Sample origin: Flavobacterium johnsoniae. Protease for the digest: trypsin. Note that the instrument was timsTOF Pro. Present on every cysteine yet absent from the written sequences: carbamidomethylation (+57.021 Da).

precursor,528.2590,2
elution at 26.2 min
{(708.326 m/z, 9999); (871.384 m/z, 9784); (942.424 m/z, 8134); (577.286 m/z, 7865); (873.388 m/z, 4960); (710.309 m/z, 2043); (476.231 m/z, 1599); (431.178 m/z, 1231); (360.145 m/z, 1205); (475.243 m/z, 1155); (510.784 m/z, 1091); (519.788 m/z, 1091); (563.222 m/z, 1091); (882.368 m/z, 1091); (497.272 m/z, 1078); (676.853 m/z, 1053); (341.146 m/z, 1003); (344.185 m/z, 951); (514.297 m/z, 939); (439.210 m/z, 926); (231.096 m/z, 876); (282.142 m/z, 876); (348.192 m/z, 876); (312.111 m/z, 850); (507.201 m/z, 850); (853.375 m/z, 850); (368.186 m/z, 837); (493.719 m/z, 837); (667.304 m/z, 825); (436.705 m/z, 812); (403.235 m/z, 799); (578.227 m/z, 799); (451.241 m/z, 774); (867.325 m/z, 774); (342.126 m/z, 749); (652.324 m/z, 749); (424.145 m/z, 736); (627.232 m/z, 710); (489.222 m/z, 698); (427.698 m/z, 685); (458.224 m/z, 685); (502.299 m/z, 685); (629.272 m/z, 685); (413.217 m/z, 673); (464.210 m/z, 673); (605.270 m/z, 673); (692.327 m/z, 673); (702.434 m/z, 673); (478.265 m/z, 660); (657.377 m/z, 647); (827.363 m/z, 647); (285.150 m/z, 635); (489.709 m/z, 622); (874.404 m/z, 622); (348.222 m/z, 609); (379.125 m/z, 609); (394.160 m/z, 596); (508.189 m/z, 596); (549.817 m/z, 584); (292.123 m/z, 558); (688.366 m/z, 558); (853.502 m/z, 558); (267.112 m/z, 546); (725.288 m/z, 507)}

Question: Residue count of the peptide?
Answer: 9 residues long.

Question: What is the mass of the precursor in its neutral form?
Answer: 1054.503 Da. Working: subtract the proton mass 1.00728 from the m/z, then multiply by 2.

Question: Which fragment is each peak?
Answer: 476.231 -> y(4), 577.286 -> y(5), 708.326 -> y(6), 871.384 -> y(7), 942.424 -> y(8), 348.192 -> b(3), 458.224 -> y(4)-H2O, 853.375 -> y(7)-H2O, 231.096 -> int(TE), 431.178 -> int(TEEA)

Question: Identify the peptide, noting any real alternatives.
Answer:
#1 LAYMTEEAK [99%]

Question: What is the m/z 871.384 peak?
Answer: m/z 871.384: y(7), the last 7 residues (YMTEEAK), charge 1+.